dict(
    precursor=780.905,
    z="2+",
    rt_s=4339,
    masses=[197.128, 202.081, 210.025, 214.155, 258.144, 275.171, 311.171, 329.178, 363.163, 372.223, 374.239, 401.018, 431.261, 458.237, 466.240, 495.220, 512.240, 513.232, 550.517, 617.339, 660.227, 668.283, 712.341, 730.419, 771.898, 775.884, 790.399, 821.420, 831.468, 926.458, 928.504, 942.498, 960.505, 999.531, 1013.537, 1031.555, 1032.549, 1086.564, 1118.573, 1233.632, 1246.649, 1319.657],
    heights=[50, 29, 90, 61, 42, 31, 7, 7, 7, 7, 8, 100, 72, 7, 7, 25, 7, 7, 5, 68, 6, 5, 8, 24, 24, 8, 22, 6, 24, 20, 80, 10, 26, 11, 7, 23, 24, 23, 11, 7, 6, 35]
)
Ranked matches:
1. QLSNSAETLWGVQK - 0.99
Mods: none
Elemental formula: C68H109N19O23
Share of listed intensity explained: 53%
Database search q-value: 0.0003
Protein's organism: Salmo salar
Fragment assignments: y2 (275.171) | y3 (374.239) | y4 (431.261) | y5 (617.339) | y6 (730.419) | y7 (831.468) | y8 (960.505) | y9 (1031.555) | y10 (1118.573) | y12 (1319.657) | b3 (329.178) | y2-17 (258.144) | y8-18 (942.498) | y9-18 (1013.537) | b3-18 (311.171) | b5-18 (512.240) | b5-17 (513.232) | b9-18 (926.458) | a2 (214.155) | p-18^2 (771.898) | internal-SN (202.081) | internal-TLWG (458.237)

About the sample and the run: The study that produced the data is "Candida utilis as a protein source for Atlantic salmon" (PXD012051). The origin of the sample is Salmo salar. Atlantic salmon were fed a fishmeal control diet or diets with soybean meal and/or Candida utilis yeast to study distal intestine responses and plasma proteome changes. Plasma from four fish per diet (fishmeal, soybean meal, soybean meal plus 200 g/kg C. utilis, fishmeal plus 200 g/kg C. utilis) was sampled after 30 days of feeding and analysed by label-free proteomics. Sample details: material: blood plasma. Protein digestion was performed with trypsin. Instrument for these spectra: Q Exactive.